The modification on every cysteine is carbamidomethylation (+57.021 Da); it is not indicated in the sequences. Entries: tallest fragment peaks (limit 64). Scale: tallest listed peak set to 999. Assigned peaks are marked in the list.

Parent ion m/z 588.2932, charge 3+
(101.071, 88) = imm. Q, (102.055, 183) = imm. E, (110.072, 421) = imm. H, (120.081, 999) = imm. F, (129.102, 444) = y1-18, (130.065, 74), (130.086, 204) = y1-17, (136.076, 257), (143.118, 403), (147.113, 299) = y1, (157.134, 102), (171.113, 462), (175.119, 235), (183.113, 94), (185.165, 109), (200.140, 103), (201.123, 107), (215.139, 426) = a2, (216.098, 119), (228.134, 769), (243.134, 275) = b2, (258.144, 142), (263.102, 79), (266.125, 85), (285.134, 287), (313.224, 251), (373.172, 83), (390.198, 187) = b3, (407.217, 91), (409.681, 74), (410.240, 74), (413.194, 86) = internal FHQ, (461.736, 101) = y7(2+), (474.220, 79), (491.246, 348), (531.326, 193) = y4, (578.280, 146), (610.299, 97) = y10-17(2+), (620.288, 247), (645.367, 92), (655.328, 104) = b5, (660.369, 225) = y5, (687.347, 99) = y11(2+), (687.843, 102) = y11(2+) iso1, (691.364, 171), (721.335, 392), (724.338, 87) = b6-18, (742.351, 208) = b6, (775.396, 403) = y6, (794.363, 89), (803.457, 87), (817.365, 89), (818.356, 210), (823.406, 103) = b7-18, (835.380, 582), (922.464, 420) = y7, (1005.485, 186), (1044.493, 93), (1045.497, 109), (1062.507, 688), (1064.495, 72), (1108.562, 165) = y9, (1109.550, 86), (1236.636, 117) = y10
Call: LEFHQSVFDELRDK (very likely, 90%)
Modifications: none; Monoisotopic mass: 1761.8686 Da; Precursor error: -6.1 ppm; Intensity explained: 44%; Backbone bonds with an ion: 10 of 13; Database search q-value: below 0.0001; Protein: Negative elongation factor B (NELFB, Q8WX92); Protein's organism: Homo sapiens; Neutral mass: 1761.858 Da; Order not shown by the fragments: L1-E2, L11-D13

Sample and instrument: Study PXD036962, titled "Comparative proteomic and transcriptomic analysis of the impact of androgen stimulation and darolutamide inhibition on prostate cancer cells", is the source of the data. The sample was obtained from Homo sapiens. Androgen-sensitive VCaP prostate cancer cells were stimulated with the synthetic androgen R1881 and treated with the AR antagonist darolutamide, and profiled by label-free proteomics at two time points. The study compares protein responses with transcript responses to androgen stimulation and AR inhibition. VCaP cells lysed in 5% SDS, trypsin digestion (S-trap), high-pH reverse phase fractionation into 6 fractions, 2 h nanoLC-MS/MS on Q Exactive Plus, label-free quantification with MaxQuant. Conditions of this sample: strain: VCaP; material: prostate cancer cell line. The sample was digested using trypsin. Data were collected with HCD fragmentation on Q Exactive Plus.